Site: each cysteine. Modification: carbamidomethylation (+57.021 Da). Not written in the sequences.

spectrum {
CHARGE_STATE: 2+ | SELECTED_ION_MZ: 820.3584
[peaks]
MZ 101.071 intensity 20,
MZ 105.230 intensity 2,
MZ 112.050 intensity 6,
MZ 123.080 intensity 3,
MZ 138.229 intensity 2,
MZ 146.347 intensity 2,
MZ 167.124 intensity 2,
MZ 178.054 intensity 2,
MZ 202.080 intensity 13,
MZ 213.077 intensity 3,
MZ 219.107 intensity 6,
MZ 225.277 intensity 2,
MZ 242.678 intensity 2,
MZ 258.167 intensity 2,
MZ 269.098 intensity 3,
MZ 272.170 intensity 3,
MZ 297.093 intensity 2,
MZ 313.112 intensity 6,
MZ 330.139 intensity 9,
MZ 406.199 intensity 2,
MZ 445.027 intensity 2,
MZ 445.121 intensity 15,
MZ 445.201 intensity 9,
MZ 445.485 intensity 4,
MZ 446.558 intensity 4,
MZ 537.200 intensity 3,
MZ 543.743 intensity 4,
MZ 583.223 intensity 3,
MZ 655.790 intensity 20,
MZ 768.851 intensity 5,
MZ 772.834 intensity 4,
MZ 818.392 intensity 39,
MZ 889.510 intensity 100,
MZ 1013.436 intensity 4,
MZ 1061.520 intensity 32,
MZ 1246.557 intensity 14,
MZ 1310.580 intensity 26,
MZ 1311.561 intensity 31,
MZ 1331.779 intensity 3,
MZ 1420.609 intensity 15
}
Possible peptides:
1. SNQPAETDSM(ox)SLSEK - 60%
Observed mass: 1638.702 Da
Fragment assignments: imm Q at 101.07 | b2 at 202.08 | b3-NH3 at 313.11 | b3 at 330.14 | y12²⁺ at 655.79 | y9 at 1013.44 | y12 at 1310.58 | y13-H2O at 1420.61

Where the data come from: The study covers Homo sapiens and Mus musculus. Sample conditions: method: HCD, Orbitrap MS/MS peak list (MaxQuant). Enzymatic digestion was performed using trypsin. These are deconvoluted peaks, so an ion of higher charge, the precursor included, can appear at its 1+ m/z.